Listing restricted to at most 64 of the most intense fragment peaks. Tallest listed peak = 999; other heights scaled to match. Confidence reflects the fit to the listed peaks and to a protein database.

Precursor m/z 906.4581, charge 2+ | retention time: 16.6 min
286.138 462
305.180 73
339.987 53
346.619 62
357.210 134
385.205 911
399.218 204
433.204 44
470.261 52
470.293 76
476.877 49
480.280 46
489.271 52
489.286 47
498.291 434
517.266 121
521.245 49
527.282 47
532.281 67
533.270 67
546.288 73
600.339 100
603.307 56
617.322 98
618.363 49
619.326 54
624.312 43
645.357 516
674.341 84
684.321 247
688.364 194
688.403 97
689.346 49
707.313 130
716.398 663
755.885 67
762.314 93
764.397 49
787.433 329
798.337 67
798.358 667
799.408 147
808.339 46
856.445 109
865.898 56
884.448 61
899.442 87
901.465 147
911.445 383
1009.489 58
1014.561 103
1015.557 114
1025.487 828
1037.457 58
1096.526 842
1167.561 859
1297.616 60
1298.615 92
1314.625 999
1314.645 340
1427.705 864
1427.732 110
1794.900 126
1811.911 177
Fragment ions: {"305.180": "y3 +GTK", "684.321": "y6 +YDT", "798.358": "y7 +N", "911.445": "y8 +I", "1025.487": "y9 +N", "1096.526": "y10 +A", "1167.561": "y11 +A", "1314.625": "y12 +F", "1427.705": "y13 +I", "799.408": "y15^2+ +AV", "286.138": "b3 +DVA", "385.205": "b4 +V", "498.291": "b5 +I", "645.357": "b6 +F", "716.398": "b7 +A", "787.433": "b8 +A", "901.465": "b9 +N", "1014.561": "b10 +I", "1297.616": "y12-17", "480.280": "b5-18", "884.448": "b9-17", "357.210": "a4", "470.293": "a5", "688.403": "a7", "1811.911": "parent", "1015.557": "b10 13C", "1298.615": "y12-17 13C"}
Candidates, best first:
#1 DVAVIFAANINYDTGTK (confidence 99%)
Modified residues: none
Observed mass: 1810.902 Da
Peptide ends: one end was not made by the enzyme
Residues whose order the peaks leave open: D1-V2, Y12-T14, G15-K17

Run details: Enzyme used for proteolysis: trypsin. The fragmentation method was CID, and the measurements were made on timsTOF Pro.